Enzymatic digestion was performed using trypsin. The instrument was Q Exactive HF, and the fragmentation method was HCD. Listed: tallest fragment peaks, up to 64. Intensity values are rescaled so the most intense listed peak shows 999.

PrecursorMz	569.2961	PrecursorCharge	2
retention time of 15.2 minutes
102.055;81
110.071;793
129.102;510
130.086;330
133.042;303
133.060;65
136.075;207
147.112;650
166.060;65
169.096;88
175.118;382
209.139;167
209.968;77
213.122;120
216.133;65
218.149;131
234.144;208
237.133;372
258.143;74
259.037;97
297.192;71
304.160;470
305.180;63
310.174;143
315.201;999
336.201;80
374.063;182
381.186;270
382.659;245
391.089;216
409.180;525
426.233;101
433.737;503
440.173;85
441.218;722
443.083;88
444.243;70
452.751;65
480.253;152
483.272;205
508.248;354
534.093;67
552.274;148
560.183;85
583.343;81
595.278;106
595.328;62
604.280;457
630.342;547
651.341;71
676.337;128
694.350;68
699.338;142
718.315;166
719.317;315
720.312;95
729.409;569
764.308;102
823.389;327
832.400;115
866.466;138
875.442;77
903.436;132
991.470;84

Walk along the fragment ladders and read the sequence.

A precursor at m/z 569.2961 with charge 2+ means a neutral mass of 1136.578 Da.

Series: y; read from: C-terminus; start: water plus a proton (19.018):
y1 147.112: +128.094 = K
y2 218.149: +71.037 = A
y3 315.201: +97.052 = P
y4 444.243: +129.042 = E
y ion 630.342: +186.099 = perhaps W, or S + V (order unknown)
y ion 729.409: +99.067 = V
y ion 866.466: +137.057 = H
Final y -> MH+: 271.12 = perhaps D + R (order unknown)

From a start of one proton (1.007), the b ions read from the N-terminal end:
b ion 409.180: +408.173 = a gap, not read here
b ion 508.248: +99.068 = V
b ion 595.278: +87.030 = S
b ion 694.350: +99.072 = V
b ion 823.389: +129.039 = E
b ion 991.470: +168.081 = perhaps A + P (order unknown)
From: last b ion; to: whole peptide (MH+ - H2O); difference: 128.10 = K

Together the steps give [271.12]HVSVEPAK, with each open stretch written as its mass.

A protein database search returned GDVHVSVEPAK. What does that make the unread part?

- GDV: calculated 271.117, observed 271.12
Its calculated mass is 1136.583 Da, and the precursor gives 1136.578.

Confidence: confident
Marked peaks: 102.055 E immonium, 110.071 H immonium, 129.102 y(1)-H2O, 130.086 y(1)-NH3, 147.112 y(1), 169.096 int(PA), 209.139 int(VH-CO), 218.149 y(2), 237.133 int(VH), 297.192 y(3)-H2O, 315.201 y(3), 336.201 int(VHV), 381.186 a(4), 409.180 b(4), 426.233 y(4)-H2O, 433.737 y(8) 2+, 444.243 y(4), 480.253 a(5), 483.272 y(9) 2+, 508.248 b(5), 595.278 b(6), 630.342 y(6), 676.337 b(7)-H2O, 694.350 b(7), 729.409 y(7), 823.389 b(8), 866.466 y(8), 991.470 b(10)